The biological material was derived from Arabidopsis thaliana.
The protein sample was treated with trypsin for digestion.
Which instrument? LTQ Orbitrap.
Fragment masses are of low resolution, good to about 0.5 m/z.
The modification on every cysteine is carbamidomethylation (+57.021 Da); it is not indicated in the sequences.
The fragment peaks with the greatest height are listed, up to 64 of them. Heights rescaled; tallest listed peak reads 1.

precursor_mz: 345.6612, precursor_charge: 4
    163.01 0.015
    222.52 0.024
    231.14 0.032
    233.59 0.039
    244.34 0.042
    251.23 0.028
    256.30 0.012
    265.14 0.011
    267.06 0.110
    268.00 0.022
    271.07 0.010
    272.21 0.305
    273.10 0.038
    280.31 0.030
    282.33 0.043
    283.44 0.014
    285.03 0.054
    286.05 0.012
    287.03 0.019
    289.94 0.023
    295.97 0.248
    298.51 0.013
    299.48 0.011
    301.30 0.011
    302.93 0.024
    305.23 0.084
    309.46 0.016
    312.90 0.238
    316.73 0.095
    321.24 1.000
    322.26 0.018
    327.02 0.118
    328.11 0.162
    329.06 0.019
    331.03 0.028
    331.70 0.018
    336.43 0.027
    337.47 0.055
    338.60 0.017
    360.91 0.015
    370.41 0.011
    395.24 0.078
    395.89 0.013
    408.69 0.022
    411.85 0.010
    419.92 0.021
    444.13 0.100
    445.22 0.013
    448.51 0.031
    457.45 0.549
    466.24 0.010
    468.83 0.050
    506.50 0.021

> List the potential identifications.
GRDDFRS(+79.97)PPPR, probability 95%

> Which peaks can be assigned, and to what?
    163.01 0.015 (?)
    222.52 0.024 (?)
    231.14 0.032 (?)
    233.59 0.039 (?)
    244.34 0.042 (?)
    251.23 0.028 (?)
    256.30 0.012 (?)
    265.14 0.011 (?)
    267.06 0.110 (?)
    268.00 0.022 (?)
    271.07 0.010 (?)
    272.21 0.305 (y2+)
    273.10 0.038 (?)
    280.31 0.030 (?)
    282.33 0.043 (?)
    283.44 0.014 (?)
    285.03 0.054 (?)
    286.05 0.012 (?)
    287.03 0.019 (?)
    289.94 0.023 (?)
    295.97 0.248 (b5++)
    298.51 0.013 (?)
    299.48 0.011 (?)
    301.30 0.011 (?)
    302.93 0.024 (?)
    305.23 0.084 (?)
    309.46 0.016 (?)
    312.90 0.238 (y7+++)
    316.73 0.095 (?)
    321.24 1.000 (precursor-H3PO4++++)
    322.26 0.018 (?)
    327.02 0.118 (?)
    328.11 0.162 (?)
    329.06 0.019 (?)
    331.03 0.028 (?)
    331.70 0.018 (?)
    336.43 0.027 (?)
    337.47 0.055 (?)
    338.60 0.017 (?)
    360.91 0.015 (?)
    370.41 0.011 (?)
    395.24 0.078 (y6++)
    395.89 0.013 (?)
    408.69 0.022 (b7-H3PO4++)
    411.85 0.010 (?)
    419.92 0.021 (y7-H3PO4++)
    444.13 0.100 (b4+)
    445.22 0.013 (b4+ 13C)
    448.51 0.031 (?)
    457.45 0.549 (b8-H3PO4++ or b7++)
    466.24 0.010 (?)
    468.83 0.050 (y7++)
    506.50 0.021 (?)